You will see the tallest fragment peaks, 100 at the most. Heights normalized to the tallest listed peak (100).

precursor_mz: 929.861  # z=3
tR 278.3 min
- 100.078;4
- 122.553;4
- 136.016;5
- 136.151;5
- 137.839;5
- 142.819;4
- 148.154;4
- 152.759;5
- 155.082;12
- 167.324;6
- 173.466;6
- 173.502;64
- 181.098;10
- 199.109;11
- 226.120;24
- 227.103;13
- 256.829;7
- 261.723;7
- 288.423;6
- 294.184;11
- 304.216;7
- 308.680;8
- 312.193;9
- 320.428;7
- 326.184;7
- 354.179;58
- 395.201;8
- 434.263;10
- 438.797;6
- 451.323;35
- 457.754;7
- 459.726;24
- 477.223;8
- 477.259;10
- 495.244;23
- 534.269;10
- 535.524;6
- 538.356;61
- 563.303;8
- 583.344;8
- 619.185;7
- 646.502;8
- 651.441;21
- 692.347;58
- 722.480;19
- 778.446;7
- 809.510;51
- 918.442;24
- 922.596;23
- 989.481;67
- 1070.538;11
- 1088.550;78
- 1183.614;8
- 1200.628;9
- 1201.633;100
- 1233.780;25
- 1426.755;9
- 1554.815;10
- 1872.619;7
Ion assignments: [(155.082, "internal-PG"), (181.098, "internal-PT-H2O"), (199.109, "internal-PT"), (226.120, "internal-QP"), (227.103, "internal-EP"), (294.184, "internal-PTL-H2O"), (312.193, "internal-PTL"), (354.179, "internal-PGAQ"), (434.263, "b(1)"), (451.323, "y(1)"), (538.356, "y(2)"), (563.303, "b(2)"), (651.441, "y(3)"), (692.347, "b(3)"), (722.480, "y(4)"), (809.510, "y(5)"), (918.442, "b(5)"), (922.596, "y(6)"), (989.481, "b(6)"), (1070.538, "b(7)-H2O"), (1088.550, "b(7)"), (1201.633, "b(8)"), (1233.780, "y(9)"), (1426.755, "b(11)"), (1554.815, "b(12)")]
Plausible peptides:
1. [TMTpro]-EEEPEAVLPGAQPTLISAISK[TMTpro] (confidence 0.99)
Chemical formula: C112[13C]14H209N25[15N]4O40 | Calculated monoisotopic mass: 2786.5563 Da | Intensity explained: 70% | Cleavages seen: 15 of 20 | Taxon: Mus musculus | Precursor neutral mass: 2786.561 Da | Order taken from the database: P4-E5, P9-A11, P13-L15

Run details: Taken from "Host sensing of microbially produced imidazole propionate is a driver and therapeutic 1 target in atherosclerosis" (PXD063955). Species: Mus musculus. Protein digestion was performed with trypsin. MS/MS on Orbitrap Fusion, fragmentation by HCD.